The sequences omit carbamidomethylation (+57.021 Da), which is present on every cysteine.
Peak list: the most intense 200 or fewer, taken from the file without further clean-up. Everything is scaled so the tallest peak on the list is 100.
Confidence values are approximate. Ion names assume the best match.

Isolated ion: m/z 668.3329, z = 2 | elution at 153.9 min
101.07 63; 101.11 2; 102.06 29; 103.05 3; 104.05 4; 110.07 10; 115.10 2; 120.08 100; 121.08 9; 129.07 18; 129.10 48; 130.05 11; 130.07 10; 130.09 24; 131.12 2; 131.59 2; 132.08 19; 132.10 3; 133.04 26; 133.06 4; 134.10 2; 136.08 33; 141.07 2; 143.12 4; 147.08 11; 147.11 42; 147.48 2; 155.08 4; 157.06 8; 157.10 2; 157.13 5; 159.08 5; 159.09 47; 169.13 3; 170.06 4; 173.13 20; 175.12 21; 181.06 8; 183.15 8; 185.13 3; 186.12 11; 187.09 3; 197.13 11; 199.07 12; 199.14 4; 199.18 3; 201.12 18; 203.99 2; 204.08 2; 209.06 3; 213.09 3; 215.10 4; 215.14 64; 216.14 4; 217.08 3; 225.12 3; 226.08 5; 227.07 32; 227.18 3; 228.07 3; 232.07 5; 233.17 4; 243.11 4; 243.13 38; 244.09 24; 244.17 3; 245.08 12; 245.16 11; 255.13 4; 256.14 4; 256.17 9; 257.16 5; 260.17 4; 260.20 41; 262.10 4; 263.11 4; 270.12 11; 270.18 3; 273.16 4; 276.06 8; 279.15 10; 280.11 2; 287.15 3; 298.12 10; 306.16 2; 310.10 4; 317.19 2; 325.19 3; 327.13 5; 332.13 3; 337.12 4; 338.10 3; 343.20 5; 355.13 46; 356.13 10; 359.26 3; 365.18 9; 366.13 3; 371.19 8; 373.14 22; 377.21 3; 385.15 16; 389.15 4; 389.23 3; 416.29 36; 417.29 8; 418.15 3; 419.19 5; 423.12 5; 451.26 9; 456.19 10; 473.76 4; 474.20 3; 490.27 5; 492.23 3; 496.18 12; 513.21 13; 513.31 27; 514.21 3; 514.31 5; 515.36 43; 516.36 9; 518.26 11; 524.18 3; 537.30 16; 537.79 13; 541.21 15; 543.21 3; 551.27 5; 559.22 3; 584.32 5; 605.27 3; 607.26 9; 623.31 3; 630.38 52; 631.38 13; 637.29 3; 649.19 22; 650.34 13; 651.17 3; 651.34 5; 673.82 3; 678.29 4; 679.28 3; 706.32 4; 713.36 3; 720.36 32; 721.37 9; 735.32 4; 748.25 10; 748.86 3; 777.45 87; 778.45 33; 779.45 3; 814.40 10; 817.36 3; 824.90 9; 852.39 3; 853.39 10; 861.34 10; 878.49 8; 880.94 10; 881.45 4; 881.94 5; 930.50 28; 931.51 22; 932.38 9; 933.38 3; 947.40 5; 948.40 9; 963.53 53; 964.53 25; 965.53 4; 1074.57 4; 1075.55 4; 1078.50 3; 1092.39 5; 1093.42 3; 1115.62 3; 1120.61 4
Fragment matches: 147.11 (y1) | 260.20 (y2) | 359.26 (y3) | 416.29 (y4) | 515.36 (y5) | 630.38 (y6) | 777.45 (y7) | 389.23 (y7^2) | 963.53 (y8) | 244.09 (b2) | 373.14 (b3) | 559.22 (b4) | 129.10 (y1-H2O) | 130.09 (y1-NH3) | 473.76 (y8-NH3^2) | 1074.57 (y9-H2O) | 1075.55 (y9-NH3) | 226.08 (b2-H2O) | 227.07 (b2-NH3) | 355.13 (b3-H2O) | 541.21 (b4-H2O) | 102.06 (a1) | 157.10 (internal VG) | 215.10 (internal DV) | 256.17 (internal VGV) | 270.18 (internal GVI) | 371.19 (internal DVGV) | 419.19 (internal FDVG) | 101.11 (immonium K) | 120.08 (immonium F) | 159.09 (immonium W) | 121.08 (immonium F 13C) | 228.07 (b2-NH3 13C) | 356.13 (b3-H2O 13C) | 417.29 (y4 13C) | 516.36 (y5 13C) | 631.38 (y6 13C) | 778.45 (y7 13C) | 779.45 (y7 13C2) | 964.53 (y8 13C) | 965.53 (y8 13C2)
Possible peptides:
- ENQ(deam)WFDVGVIK | more likely than not
- EN(deam)QWFDVGVIK | less likely
Positional isomers that this scan does not fully resolve.
Protein: Host cell factor 1 (HCFC1, P51610) | Protein positions: 1809-1819

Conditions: The sample comes from Homo sapiens. Experimental condition: material: peripheral blood mononuclear cell nuclear extract; treatment: none (nuclear proteome); extract: nuclear extract, FASP digest; method: label-free, SAX fractionation; fraction: SAX pH 3. The digest was prepared with trypsin. Dissociation method: HCD.